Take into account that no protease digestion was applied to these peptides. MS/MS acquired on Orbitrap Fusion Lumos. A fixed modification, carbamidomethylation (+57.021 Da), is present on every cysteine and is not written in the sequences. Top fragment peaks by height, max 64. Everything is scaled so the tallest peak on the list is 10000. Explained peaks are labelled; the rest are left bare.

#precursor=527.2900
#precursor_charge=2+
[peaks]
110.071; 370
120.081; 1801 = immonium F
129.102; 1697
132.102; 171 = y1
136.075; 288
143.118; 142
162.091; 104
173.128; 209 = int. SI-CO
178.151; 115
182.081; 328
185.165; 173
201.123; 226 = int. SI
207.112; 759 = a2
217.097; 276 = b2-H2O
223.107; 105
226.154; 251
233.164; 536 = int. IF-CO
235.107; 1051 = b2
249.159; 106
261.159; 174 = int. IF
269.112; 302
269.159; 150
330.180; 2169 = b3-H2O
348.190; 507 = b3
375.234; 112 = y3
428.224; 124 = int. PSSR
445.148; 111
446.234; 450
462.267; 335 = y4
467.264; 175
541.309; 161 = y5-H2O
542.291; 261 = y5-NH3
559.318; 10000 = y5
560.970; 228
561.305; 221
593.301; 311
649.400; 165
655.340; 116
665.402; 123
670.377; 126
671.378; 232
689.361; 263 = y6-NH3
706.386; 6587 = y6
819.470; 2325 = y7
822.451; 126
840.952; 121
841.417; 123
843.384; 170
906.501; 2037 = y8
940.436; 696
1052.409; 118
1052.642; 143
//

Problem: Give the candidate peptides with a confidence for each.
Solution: {"FSIFPSSRL": 0.99}

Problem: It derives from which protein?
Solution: Protein lyl-1 (LYL1, P12980, Homo sapiens), residues 121 to 129.

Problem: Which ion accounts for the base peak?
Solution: The ion observed at m/z 559.318 is y5. It represents the last 5 residues (PSSRL), charge 1+.

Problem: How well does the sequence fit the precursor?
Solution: We calculate m/z 527.2900, so the error is 0.0 ppm.

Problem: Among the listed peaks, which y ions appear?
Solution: y1, y3, y4, y5, y6, y7 and y8.